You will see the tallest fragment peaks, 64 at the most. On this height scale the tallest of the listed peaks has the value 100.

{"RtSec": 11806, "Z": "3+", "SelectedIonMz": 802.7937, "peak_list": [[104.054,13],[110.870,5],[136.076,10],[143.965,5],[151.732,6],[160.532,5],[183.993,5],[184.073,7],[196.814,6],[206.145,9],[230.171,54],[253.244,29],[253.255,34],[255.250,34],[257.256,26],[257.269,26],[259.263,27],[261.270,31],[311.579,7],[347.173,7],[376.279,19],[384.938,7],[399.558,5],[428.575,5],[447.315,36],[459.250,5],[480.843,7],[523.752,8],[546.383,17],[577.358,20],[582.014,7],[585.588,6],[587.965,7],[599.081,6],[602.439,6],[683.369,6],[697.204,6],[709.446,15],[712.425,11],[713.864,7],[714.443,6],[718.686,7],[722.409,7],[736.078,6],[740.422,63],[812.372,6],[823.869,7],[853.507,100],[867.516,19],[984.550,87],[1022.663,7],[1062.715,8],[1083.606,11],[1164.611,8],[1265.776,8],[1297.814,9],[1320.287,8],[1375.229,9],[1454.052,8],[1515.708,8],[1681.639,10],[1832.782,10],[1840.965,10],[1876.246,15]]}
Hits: {"(+229.16)-LFSYLMVGSGALAGTYVAK(+229.16)": "99%"}
Mods: a TMT 6/10/11-plex tag on the N-terminus and a TMT 6/10/11-plex tag on K19 | Molecular formula: C107[13C]8H182N22[15N]2O29S | Monoisotopic mass: 2405.3434 Da | Matched intensity: 49% | Bonds covered: 10 of 18 | Protein: Ubiquinol-cytochrome c reductase iron-sulfur subunit (MGAL_10B082079, A0A8B6CGQ6) | Location: 155-173 | Protein's organism: Mytilus galloprovincialis | Observed mass: 2405.359 Da
Identified fragments:
376.28  y1
447.32  y2
546.38  y3
709.45  y4
867.52  y6
577.36  b3
740.42  b4
853.51  b5
984.55  b6
1083.61  b7
722.41  b4-H2O
712.43  a4
104.05  imm(M)
136.08  imm(Y)
230.17  intact tag

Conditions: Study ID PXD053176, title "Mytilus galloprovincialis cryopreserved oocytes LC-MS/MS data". Derived from Mytilus galloprovincialis. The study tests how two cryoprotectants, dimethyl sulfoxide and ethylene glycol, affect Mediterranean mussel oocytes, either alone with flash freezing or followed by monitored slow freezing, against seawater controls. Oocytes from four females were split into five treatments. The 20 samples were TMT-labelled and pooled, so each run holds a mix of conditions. Sample conditions: material: oocytes; multiplexed conditions: seawater control, DMSO 1.5 M, ethylene glycol 1.5 M, each cryoprotectant with flash freezing or monitored slow freezing; fraction: 8. Digested with trypsin. Recorded on LTQ Orbitrap Elite.